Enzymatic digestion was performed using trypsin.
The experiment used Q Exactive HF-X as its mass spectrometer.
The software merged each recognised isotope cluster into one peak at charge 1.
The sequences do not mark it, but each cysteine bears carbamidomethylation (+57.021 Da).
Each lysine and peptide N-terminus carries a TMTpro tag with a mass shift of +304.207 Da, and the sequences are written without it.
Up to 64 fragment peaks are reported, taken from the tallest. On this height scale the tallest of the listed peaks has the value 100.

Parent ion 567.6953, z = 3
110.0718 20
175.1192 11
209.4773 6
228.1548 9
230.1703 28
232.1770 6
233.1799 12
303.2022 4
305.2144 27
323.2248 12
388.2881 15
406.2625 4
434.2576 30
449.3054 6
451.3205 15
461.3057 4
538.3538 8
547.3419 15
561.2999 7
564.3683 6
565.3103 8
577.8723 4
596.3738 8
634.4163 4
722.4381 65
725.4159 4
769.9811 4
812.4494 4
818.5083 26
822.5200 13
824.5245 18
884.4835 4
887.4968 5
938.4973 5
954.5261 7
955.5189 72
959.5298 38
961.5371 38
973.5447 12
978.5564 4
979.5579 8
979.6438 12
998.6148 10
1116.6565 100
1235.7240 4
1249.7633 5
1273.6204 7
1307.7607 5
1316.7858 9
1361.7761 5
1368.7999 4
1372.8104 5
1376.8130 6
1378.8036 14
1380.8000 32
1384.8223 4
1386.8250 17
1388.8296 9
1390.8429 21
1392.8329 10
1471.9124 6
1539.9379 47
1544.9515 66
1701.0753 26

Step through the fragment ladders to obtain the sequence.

Precursor: m/z 567.6953; charge: 3+; neutral mass: 1700.064 Da.

y ladder, read from the C-terminal end, beginning with water plus a proton (19.018):
y1 451.3205: +432.3027 = K(+304.21)
y2 538.3538: +87.0333 = S
y4 722.4381: +184.0843 = a gap, perhaps P + S
Beyond the last y ion, up to the whole peptide (MH+): 978.63 = residues not identified by this step

In the b series, reading runs from the N-terminus and begins at a proton (1.007):
b1 434.2576: +433.2503 = E with the terminal +304.21
b2 547.3419: +113.0843 = L/I
b3 979.6438: +432.3019 = K(+304.21)

These steps get as far as ELK(184.0843 Da)SK, leaving the gaps open. Mass does not tell L from I, so L stands for either.

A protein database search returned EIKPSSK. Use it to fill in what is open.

PS weighs 184.085, for the gap of 184.0843.
Its calculated mass is 1700.065 Da, and the precursor gives 1700.064.

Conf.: highly likely
Other possibilities: ELKPSSK - less likely
Interpreted peaks, assuming the first: y4 722.4381; b1 434.2576; whole tag 305.2144; p 1701.0753; y1 451.3205; b2 547.3419; b3 979.6438; y2 538.3538; y5^2+ 577.8723; a1 406.2625; y6^2+ 634.4163